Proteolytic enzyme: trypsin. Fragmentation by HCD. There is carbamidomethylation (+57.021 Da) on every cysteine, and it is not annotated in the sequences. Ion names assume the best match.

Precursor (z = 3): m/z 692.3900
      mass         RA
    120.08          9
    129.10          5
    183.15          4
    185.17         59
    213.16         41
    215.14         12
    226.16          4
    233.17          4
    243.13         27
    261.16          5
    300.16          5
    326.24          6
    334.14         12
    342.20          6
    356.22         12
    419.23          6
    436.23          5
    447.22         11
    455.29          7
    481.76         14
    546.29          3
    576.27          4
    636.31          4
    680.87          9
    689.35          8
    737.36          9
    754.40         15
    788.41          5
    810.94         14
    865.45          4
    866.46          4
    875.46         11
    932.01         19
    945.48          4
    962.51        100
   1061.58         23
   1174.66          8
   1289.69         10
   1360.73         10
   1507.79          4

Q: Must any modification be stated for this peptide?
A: No modification to report.

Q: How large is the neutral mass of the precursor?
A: Multiplying (m/z − 1.00728) by 3 gives a neutral mass of 2074.148 Da.

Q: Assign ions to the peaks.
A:
| m/z | ion |
|---|---|
| 436.23 | y3 |
| 636.31 | y5 |
| 737.36 | y6 |
| 865.45 | y7 |
| 962.51 | y8 |
| 481.76 | y8^2 |
| 1061.58 | y9 |
| 1174.66 | y10 |
| 1289.69 | y11 |
| 1360.73 | y12 |
| 680.87 | y12^2 |
| 1507.79 | y13 |
| 754.40 | y13^2 |
| 810.94 | y14^2 |
| 875.46 | y15^2 |
| 932.01 | y16^2 |
| 213.16 | b2 |
| 326.24 | b3 |
| 455.29 | b4 |
| 945.48 | y8-NH3 |
| 866.46 | y15-H2O^2 |
| 185.17 | a2 |
| 215.14 | int. LE-CO |
| 226.16 | int. PK |
| 233.17 | int. LF-CO |
| 243.13 | int. LE |
| 261.16 | int. LF |
| 300.16 | int. ADI |
| 334.14 | int. FAD |
| 342.20 | int. VLE |
| 356.22 | int. LEL |
| 447.22 | int. LFAD |
| 120.08 | imm(F) |

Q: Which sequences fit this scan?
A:
1) IVLELFADIVPKTAENFR (99%)